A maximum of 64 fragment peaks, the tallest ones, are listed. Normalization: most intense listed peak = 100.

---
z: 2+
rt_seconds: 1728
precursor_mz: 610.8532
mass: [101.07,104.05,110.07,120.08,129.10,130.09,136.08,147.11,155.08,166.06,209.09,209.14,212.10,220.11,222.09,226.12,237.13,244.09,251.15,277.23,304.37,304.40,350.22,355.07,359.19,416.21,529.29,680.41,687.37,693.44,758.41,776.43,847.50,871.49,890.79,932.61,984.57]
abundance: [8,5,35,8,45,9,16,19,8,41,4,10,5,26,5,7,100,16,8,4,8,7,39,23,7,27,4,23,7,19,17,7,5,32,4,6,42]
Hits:
* VHLIASALGPDK | confident
Modified residues: none
Share of listed intensity explained: 62%
Bonds covered: 7 of 11
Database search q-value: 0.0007
Measured neutral mass: 1219.692 Da
Order not shown by the fragments: V1-H2, S6-L8, P10-D11
Explained peaks: y1 147.11; y3 359.19; y4 416.21; y7 687.37; y8 758.41; y9 871.49; y10 984.57; b2 237.13; b3 350.22; y1-H2O 129.10; y1-NH3 130.09; a2 209.14; internal GP 155.08; internal HL 251.15; Imm-H 110.07

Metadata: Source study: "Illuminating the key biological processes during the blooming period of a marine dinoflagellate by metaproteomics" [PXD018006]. Organism of origin: Prorocentrum donghaiense. Experimental condition: material: cells (field phytoplankton); setting: coastal sea, dinoflagellate bloom area; extract: tryptic peptides, high-pH reversed-phase fraction. Digestion protease: trypsin. Spectra were recorded on Q Exactive HF using HCD fragmentation.